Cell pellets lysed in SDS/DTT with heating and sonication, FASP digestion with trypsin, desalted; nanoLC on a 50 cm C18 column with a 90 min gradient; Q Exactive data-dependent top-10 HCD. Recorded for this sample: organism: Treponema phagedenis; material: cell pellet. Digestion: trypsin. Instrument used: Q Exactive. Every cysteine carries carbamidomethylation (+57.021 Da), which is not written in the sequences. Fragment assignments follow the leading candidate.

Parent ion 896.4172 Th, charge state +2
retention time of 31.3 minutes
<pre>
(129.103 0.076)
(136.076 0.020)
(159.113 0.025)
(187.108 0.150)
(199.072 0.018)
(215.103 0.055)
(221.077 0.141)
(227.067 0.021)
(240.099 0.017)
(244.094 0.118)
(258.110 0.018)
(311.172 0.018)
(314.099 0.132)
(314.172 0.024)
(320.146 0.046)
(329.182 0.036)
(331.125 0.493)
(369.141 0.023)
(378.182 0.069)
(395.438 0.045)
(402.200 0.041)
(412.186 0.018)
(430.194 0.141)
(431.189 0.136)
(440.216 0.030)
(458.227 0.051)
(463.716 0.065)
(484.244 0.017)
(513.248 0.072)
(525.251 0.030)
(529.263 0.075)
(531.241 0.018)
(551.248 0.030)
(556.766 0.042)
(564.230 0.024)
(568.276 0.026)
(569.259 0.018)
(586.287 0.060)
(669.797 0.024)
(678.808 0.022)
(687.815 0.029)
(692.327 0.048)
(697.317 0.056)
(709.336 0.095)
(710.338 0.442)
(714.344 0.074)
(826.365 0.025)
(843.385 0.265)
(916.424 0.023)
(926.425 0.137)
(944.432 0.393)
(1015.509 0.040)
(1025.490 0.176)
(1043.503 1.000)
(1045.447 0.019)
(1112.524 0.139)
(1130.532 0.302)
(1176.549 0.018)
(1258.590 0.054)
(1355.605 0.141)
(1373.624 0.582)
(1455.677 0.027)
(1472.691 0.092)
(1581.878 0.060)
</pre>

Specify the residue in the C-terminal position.
Aspartate (D)

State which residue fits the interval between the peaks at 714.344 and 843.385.
Observed difference: 129.041. Matching residue: glutamate (E). Residue mass: 129.043.

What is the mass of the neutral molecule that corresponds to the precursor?
It comes to 1790.820 Da, via (m/z − 1.00728) × 2.

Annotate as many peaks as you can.
y2 +SD = 221.077, y3 +V = 320.146, b3 +KAE = 329.182, b4 +E = 458.227, b5 +Q = 586.287, b6 +Q = 714.344, b7 +E = 843.385, b8 +T = 944.432, b9 +V = 1043.503, b10 +S = 1130.532, b11 +Q = 1258.590, b12 +D = 1373.624, b13 +V = 1472.691, b3-H2O = 311.172, b4-H2O = 440.216, b5-H2O = 568.276, b5-NH3 = 569.259, b6-NH3 = 697.317, b7-NH3 = 826.365, b8-H2O = 926.425, b8-H2O++ = 463.716, b9-H2O = 1025.490, b9-H2O++ = 513.248, b10-H2O = 1112.524, b10-H2O++ = 556.766, b12-H2O = 1355.605, b12-NH3++ = 678.808, b13-NH3 = 1455.677, a9 = 1015.509, VS-CO internal = 159.113, VS internal = 187.108, DV internal = 215.103, EQ-H2O internal = 240.099, QD internal = 244.094, EQ internal = 258.110, DVV internal = 314.172, SQD internal = 331.125, VSQD internal = 430.194

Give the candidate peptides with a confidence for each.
{"KAEEQQETVSQDVVSD": "secure"}

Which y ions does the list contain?
y2 and y3.